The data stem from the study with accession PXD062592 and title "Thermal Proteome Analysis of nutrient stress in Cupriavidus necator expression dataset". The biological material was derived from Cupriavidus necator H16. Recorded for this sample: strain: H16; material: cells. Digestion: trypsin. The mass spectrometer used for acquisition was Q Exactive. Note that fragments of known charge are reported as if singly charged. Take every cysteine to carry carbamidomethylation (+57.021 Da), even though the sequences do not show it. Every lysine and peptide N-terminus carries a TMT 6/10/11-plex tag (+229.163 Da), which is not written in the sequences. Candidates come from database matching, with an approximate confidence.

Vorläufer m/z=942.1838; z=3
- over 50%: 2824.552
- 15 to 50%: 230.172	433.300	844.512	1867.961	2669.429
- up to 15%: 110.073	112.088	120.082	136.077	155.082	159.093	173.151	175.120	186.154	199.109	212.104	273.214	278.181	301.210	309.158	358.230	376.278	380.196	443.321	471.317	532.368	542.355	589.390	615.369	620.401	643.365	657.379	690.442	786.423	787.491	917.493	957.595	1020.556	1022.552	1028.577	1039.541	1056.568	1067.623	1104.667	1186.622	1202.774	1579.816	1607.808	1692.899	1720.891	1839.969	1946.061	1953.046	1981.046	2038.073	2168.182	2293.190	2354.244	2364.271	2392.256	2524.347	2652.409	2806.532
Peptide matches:
- AGLADENRPYGSFLFLGPTGVGK | 99%
Modifications: only the fixed ones; Molecular formula: C124[13C]8H204N30[15N]2O36; Intensity explained: 78%; Backbone bonds with an ion: 17 of 22; Species: Cupriavidus necator
Marked peaks: prec 2824.552 | whole tag 230.172 | y7 844.512 | b15 1867.961 | y2 433.300 | b14 1720.891 | y6 787.491 | b5 657.379 | y18 2168.182 | y1 376.278 | b16 1981.046 | b17 2038.073 | y4 589.390 | a15 1839.969 | b1 301.210 | y8 957.595 | b13 1607.808 | immonium F 120.082 | a13 1579.816 | immonium Y 136.077 | b8-NH3 1039.541 | y22 2524.347 | a16 1953.046 | b8 1056.568 | b3 471.317 | a1 273.214 | y9 1104.667 | b21 2392.256 | y5 690.442 | b2 358.230 | a14 1692.899 | b6 786.423 | b20 2293.190 | y3 532.368 | a3 443.321 | b4 542.355 | a8 1028.577 | y20 2354.244 | internal-GP 155.082 | internal-PT 199.109 | immonium R-NH3 112.088 | a21 2364.271